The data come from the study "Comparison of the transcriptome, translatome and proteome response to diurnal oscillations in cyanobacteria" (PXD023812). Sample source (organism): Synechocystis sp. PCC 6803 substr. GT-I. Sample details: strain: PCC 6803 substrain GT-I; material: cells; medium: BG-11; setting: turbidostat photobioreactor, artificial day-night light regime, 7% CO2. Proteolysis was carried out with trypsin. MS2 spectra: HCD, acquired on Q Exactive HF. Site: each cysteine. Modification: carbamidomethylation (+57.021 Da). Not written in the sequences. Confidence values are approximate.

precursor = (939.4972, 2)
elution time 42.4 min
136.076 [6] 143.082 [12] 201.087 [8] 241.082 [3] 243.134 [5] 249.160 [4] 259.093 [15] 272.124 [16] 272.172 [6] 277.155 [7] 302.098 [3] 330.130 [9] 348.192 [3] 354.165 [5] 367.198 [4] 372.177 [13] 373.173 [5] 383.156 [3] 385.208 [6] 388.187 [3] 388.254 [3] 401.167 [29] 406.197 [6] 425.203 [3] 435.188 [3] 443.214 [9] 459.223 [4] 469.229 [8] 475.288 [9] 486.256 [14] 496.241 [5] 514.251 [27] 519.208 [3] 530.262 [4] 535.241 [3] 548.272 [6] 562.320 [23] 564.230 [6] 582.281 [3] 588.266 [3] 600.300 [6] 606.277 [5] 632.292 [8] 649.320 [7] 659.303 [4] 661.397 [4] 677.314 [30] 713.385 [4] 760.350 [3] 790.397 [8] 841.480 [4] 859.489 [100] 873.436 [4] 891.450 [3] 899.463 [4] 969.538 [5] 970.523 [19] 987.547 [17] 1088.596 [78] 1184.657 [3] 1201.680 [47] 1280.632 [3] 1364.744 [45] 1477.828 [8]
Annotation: y(3) +QIK (388.254); y(4) +S (475.288); y(5) +S (562.320); y(8) +PTV (859.489); y(9) +Q (987.547); y(10) +T (1088.596); y(11) +I (1201.680); y(12) +Y (1364.744); y(13) +L (1477.828); b(2) +AA (143.082); b(3) +E (272.124); b(4) +E (401.167); b(5) +L (514.251); b(6) +Y (677.314); b(7) +I (790.397); b(8) +T (891.450); y(8)-H2O (841.480); y(9)-H2O (969.538); y(9)-NH3 (970.523); y(11)-NH3 (1184.657); b(4)-H2O (383.156); b(5)-H2O (496.241); b(6)-H2O (659.303); b(8)-H2O (873.436); a(4) (373.173); a(5) (486.256); a(6) (649.320); internal AE (201.087); internal EE-H2O (241.082); internal EL (243.134); internal LY-CO (249.160); internal EE (259.093); internal LY (277.155); internal AEE (330.130); internal EEL-H2O (354.165); internal EEL (372.177); internal PTVS (385.208); internal ELY-H2O (388.187); internal ELY (406.197); internal AEEL (443.214); internal EELY (535.241); internal PTVSSQ (600.300); imm Y (136.076)
Sequence: AAEELYITQPTVSSQIK
Confidence: almost certain, 99%
PTMs: none; Elemental formula: C83H136N20O29; Precursor error: +0.9 ppm; Intensity explained: 87%; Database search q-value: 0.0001; Source protein: Rubisco operon transcriptional regulator (rbcR, P73862); Residues: 23-39; Neutral mass: 1876.980 Da